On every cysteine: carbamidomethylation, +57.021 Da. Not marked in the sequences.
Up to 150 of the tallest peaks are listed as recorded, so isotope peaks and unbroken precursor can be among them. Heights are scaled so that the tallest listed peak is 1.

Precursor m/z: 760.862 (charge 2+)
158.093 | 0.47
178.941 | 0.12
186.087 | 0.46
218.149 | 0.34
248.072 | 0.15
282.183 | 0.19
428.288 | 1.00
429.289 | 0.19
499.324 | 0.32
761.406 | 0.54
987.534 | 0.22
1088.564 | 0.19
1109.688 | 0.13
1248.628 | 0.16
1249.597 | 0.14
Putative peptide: NASCTTNCLAPLAK (prob. 50%); NASCTTNCLAPIAK (prob. 50%)
The sequence fits with Ile and with Leu.
Fragment matches for the first candidate:
mz,ion
218.149,y2+
428.288,y4+
499.324,y5+
987.534,y9+
1088.564,y10+
1248.628,y11+
186.087,b2+
158.093,a2+
248.072,int. SC
282.183,int. LAP
429.289,y4+ M+1

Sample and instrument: Sample conditions: organism: Plasmodium falciparum. Proteins were proteolysed with trypsin. Peptide fragmentation: HCD.